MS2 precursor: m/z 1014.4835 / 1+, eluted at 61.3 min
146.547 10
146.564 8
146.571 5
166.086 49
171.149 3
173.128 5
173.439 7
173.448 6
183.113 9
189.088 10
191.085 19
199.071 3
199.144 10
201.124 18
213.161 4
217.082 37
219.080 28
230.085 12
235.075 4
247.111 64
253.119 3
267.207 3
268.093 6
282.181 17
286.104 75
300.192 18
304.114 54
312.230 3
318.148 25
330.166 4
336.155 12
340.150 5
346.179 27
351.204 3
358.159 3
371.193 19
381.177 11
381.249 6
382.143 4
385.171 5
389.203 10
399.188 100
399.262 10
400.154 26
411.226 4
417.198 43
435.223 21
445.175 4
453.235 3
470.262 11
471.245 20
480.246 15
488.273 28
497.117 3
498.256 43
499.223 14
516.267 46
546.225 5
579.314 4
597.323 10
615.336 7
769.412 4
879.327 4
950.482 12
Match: SESLVVM(+15.99)AY, almost certain
PTMs: oxidation on M7
Monoisotopic mass: 1013.4739 Da
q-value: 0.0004
Protein match: Metaxin-3 (MTX3, Q5HYI7)
Position in protein: 21-29
Species: Homo sapiens
Precursor neutral mass: 1013.476 Da
Residues whose order the peaks leave open: S1-E2, A8-Y9
Labelled peaks:
253.12 → y2+
400.15 → y3+
499.22 → y4+
217.08 → b2+
304.11 → b3+
417.20 → b4+
516.27 → b5+
615.34 → b6+
336.16 → y3-CH4SO+
382.14 → y3-H2O+
435.22 → y4-CH4SO+
399.19 → b4-H2O+
498.26 → b5-H2O+
597.32 → b6-H2O+
769.41 → b8-CH4SO+
189.09 → a2+
389.20 → a4+
488.27 → a5+
950.48 → prec-CH4SO+
282.18 → int SLV-H2O
300.19 → int SLV
312.23 → int LVV
318.15 → int VM(+15.99)A
330.17 → int ESL
346.18 → int VVM(+15.99)
399.26 → int SLVV

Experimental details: Sample origin: Homo sapiens. The samples were not digested with a protease. The experiment used Orbitrap Fusion as its mass spectrometer.